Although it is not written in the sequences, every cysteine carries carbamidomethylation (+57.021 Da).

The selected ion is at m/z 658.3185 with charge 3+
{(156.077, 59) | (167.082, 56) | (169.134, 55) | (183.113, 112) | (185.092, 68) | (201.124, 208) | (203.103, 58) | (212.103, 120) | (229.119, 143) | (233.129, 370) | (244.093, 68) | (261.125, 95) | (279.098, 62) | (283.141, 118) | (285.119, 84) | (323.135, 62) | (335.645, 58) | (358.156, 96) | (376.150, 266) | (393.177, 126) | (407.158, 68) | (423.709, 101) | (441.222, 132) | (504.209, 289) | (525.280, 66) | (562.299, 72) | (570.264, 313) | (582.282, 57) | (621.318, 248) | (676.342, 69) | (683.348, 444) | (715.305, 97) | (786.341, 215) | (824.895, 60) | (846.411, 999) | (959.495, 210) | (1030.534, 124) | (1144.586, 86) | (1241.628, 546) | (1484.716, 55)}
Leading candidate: IDPYDQPNAIYIERHE (almost certain)
From protein: Sortilin-related receptor (Sorl1, O88307); Measured neutral mass: 1971.934 Da
Peaks accounted for: 285.119 y2; 441.222 y3; 570.264 y4; 683.348 y5; 846.411 y6; 423.709 y6(2+); 959.495 y7; 1030.534 y8; 1144.586 y9; 1241.628 y10; 621.318 y10(2+); 1484.716 y12; 582.282 y14(3+); 229.119 b2; 676.342 y11-18(2+); 201.124 a2; 212.103 internal PN; 233.129 internal PY-28; 244.093 internal DQ; 261.125 internal PY; 279.098 internal YD; 283.141 internal PNA; 376.150 internal DPY; 407.158 internal YDQ; 504.209 internal PYDQ; 562.299 internal YIER; 715.305 internal PYDQPN

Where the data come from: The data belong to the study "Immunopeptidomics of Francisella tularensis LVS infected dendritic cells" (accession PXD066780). No protease was used to prepare these peptides. MS/MS acquired on Q Exactive.